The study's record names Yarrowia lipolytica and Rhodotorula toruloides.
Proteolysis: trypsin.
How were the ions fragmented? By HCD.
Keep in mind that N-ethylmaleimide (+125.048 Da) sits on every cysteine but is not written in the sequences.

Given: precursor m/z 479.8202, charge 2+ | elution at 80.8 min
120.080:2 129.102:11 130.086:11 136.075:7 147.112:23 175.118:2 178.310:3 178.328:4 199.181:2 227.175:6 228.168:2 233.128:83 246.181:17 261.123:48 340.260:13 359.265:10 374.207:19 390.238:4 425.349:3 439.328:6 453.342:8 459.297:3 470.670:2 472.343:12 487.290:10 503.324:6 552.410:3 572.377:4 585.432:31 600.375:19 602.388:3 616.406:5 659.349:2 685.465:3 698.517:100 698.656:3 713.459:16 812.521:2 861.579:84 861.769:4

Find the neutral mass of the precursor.
M = (m/z − 1.00728) × 2 = 957.626 Da.

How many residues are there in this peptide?
Residue count: 8.

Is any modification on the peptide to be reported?
Modifications to report: none.

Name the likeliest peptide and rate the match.
PYLLLLVK
P(correct): 99%

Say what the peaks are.
129.102 y1-H2O, 130.086 y1-NH3, 136.075 imm Y, 147.112 y1, 199.181 internal-LL-CO, 227.175 internal-LL, 228.168 y4-NH3^2, 233.128 a2, 246.181 y2, 261.123 b2, 340.260 internal-LLL, 359.265 y3, 374.207 b3, 390.238 internal-YLL, 439.328 internal-LLLV, 453.342 internal-LLLL, 459.297 a4, 487.290 b4, 503.324 internal-YLLL, 572.377 a5, 585.432 y5, 600.375 b5, 685.465 a6, 698.517 y6, 713.459 b6, 812.521 b7, 861.579 y7